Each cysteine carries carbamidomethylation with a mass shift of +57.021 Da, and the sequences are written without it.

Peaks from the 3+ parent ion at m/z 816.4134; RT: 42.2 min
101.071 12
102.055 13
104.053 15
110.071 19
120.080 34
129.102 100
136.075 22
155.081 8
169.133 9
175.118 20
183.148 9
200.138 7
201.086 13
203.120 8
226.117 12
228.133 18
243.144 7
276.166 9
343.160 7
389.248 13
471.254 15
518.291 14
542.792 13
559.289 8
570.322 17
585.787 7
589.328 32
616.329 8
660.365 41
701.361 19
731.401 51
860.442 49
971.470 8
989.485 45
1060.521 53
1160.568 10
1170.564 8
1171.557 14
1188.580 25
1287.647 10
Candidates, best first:
1. KNLDVMKEAMVQAEEAAAEITR [99%]
PTMs: none; Molecular formula: C102H175N29O36S2; Theoretical neutral mass: 2446.2196 Da; Backbone bonds with an ion: 16 of 21; Species: Homo sapiens; Precursor neutral mass: 2446.218 Da; Stretches of unproven order: K1-N2, L3-D4, K7-M10
Identified fragments: 101.071 imm(Q); 102.055 imm(E); 104.053 imm(M); 175.118 y1; 200.138 NL-CO internal; 201.086 EA internal; 226.117 b2-NH3; 228.133 NL internal; 243.144 b2; 276.166 y2; 343.160 NLD internal; 389.248 y3; 471.254 b4; 518.291 y4; 570.322 b5; 585.787 y11-H2O++; 589.328 y5; 660.365 y6; 701.361 b6; 731.401 y7; 860.442 y8; 971.470 y9-H2O; 989.485 y9; 1060.521 y10; 1160.568 b10; 1170.564 y11-H2O; 1171.557 y11-NH3; 1188.580 y11; 1287.647 y12

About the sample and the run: The biological material was derived from Homo sapiens. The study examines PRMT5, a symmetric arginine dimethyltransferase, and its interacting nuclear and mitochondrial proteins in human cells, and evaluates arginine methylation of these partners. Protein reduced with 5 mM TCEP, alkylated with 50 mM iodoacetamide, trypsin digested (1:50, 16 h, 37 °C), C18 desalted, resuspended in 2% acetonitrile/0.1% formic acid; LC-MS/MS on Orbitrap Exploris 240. Proteolysis was carried out with trypsin. Spectra were acquired by HCD fragmentation; the instrument was Orbitrap Exploris 240.